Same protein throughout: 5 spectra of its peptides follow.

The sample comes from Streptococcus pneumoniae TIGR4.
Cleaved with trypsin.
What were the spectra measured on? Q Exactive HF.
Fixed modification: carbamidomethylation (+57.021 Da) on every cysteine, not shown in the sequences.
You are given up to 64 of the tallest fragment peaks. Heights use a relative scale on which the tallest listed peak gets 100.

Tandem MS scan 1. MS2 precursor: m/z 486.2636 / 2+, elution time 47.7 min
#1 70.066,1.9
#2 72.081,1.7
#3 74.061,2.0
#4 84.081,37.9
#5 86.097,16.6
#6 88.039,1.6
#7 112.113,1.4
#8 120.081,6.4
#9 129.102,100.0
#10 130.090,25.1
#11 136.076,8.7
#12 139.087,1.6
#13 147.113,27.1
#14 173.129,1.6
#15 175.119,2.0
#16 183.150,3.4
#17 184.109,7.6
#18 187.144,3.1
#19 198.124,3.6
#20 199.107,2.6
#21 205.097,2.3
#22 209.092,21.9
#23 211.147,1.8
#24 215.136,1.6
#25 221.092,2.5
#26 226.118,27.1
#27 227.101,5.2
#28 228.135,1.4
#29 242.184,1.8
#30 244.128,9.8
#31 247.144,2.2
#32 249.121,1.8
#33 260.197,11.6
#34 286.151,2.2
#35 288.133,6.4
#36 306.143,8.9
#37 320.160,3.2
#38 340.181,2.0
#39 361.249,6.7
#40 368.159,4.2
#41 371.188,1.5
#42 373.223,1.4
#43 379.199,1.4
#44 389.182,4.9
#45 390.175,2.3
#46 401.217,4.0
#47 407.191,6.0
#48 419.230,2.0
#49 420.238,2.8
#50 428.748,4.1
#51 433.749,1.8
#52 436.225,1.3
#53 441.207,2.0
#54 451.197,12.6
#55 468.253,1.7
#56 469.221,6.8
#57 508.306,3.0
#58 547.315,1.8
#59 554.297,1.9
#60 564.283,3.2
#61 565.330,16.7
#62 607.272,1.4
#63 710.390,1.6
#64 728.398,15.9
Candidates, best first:
  DKYGFTIK (confidence 99%)
Ion assignments: 74.061: immonium T; 84.081: immonium K-NH3; 86.097: immonium L/I; 88.039: a1; 120.081: immonium F; 129.102: y1-H2O; 136.076: immonium Y; 147.113: y1; 226.118: b2-H2O; 227.101: b2-NH3; 242.184: y2-H2O; 244.128: b2; 260.197: y2; 306.143: b5^2; 361.249: y3; 368.159: internal YGF; 379.199: a3; 389.182: b3-H2O; 407.191: b3; 419.230: internal GFTI; 420.238: y7-NH3^2; 428.748: y7^2; 508.306: y4; 547.315: y5-H2O; 565.330: y5; 710.390: y6-H2O; 728.398: y6

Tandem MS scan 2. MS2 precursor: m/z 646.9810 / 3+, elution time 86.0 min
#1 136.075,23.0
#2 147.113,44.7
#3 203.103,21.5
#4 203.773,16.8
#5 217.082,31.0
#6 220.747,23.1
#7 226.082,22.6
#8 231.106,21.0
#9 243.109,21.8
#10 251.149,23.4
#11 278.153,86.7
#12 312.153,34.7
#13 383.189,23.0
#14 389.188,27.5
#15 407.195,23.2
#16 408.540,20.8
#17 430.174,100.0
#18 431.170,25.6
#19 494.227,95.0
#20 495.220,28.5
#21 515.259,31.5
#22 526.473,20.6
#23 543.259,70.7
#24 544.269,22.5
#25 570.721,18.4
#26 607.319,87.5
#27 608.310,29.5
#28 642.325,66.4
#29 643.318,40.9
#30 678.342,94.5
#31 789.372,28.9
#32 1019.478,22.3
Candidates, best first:
  YEHLVTEFNQALSEMK (confidence 99%)
Ion assignments: 136.075: immonium Y; 147.113: y1; 217.082: internal SE; 243.109: internal NQ; 251.149: internal HL; 278.153: y2; 389.188: y3-H2O; 407.195: y3; 430.174: b3; 494.227: y4; 515.259: a4; 543.259: b4; 607.319: y5; 642.325: b5; 678.342: y6; 789.372: y7-NH3; 1019.478: b8

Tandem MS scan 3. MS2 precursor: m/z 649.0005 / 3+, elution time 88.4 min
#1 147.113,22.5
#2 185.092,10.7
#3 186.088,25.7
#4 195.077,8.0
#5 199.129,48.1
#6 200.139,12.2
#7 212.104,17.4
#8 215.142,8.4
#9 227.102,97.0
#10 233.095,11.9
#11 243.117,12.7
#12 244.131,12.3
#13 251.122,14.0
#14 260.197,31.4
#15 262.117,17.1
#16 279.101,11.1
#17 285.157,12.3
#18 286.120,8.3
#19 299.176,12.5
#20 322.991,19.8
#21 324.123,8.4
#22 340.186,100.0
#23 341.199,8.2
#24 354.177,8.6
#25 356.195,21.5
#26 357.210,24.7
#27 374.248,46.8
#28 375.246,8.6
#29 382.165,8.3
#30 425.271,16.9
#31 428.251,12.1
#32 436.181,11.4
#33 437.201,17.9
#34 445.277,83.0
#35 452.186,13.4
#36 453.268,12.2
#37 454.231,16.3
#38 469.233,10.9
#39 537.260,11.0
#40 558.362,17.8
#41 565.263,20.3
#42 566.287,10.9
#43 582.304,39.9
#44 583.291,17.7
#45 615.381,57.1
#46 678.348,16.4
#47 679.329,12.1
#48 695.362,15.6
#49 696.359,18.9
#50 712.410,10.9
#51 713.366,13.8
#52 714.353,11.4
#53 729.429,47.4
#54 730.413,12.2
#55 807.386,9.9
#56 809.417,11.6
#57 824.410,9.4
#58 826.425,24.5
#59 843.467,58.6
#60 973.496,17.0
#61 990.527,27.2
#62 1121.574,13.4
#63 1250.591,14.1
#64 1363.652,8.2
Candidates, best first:
  GANPELIEMFNNGLANLK (confidence 99%)
Ion assignments: 147.113: y1; 260.197: y2; 285.157: internal NGL; 340.186: internal PEL; 356.195: internal NGLA; 357.210: y3-NH3; 428.251: y4-NH3; 445.277: y4; 453.268: internal PELI; 454.231: internal NPEL; 558.362: y5; 565.263: b6-NH3; 615.381: y6; 678.348: b7-NH3; 695.362: b7; 729.429: y7; 807.386: b8-NH3; 824.410: b8; 843.467: y8; 973.496: y9-NH3; 990.527: y9; 1121.574: y10

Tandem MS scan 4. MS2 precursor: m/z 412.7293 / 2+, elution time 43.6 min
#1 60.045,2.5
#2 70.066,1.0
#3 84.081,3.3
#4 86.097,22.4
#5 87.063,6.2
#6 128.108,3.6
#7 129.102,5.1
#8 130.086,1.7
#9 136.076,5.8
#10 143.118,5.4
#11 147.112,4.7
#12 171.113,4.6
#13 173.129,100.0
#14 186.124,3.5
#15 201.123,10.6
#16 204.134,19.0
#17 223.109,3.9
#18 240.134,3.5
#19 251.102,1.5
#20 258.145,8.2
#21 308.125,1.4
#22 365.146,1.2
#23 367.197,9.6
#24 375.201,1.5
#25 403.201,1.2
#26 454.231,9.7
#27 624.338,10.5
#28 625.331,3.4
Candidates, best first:
  SLGISYGK (confidence 99%)
Ion assignments: 60.045: a1; 84.081: immonium K-NH3; 86.097: immonium L/I; 129.102: y1-H2O; 130.086: y1-NH3; 136.076: immonium Y; 143.118: internal LG-CO; 147.112: y1; 171.113: internal LG; 173.129: a2; 186.124: y2-H2O; 201.123: b2; 204.134: y2; 223.109: internal SY-CO; 240.134: b3-H2O; 251.102: internal SY; 258.145: b3; 308.125: internal SYG; 367.197: y3; 454.231: y4; 624.338: y6

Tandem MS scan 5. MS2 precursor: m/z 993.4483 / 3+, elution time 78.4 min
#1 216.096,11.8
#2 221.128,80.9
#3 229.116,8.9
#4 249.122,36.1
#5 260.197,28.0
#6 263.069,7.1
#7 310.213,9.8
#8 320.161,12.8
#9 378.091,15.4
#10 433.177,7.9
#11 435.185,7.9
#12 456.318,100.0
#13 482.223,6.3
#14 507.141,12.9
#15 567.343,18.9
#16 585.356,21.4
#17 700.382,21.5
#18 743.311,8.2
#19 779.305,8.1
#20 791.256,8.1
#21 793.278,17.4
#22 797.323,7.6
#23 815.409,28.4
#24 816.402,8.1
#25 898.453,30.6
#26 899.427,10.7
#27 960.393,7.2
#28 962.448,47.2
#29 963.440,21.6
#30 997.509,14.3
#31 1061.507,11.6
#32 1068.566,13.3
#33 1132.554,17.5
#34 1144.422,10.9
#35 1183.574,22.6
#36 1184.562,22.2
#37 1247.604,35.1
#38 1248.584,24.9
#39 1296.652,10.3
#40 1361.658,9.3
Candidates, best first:
  TFADGSSMYDSLNTGAIDAVM[Oxidation]DDEPVLK (confidence 99%)
Ion assignments: 216.096: internal NT; 221.128: a2; 229.116: internal ID; 249.122: b2; 260.197: y2; 263.069: internal M[Oxidation]D; 310.213: internal PVL; 320.161: b3; 433.177: internal DAVM[Oxidation]; 435.185: b4; 456.318: y4; 507.141: internal M[Oxidation]DDE; 567.343: y5-H2O; 585.356: y5; 700.382: y6; 779.305: b8-H2O; 797.323: b8; 815.409: y7; 898.453: y8-CH4SO; 960.393: b9; 962.448: y8; 1061.507: y9; 1132.554: y10; 1144.422: b11-H2O; 1183.574: y11-CH4SO; 1247.604: y11

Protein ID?
Amino acid ABC transporter, amino acid-binding protein/permease protein (SP_1241, A0A0H2UQ91).

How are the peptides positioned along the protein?
DKYGFTIK (150-157), YEHLVTEFNQALSEMK (216-231), TFADGSSMYDSLNTGAIDAVMDDEPVLK (401-428), GANPELIEMFNNGLANLK (456-473), SLGISYGK (630-637).

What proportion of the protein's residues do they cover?
Of 721 residues, they cover 78 (11%).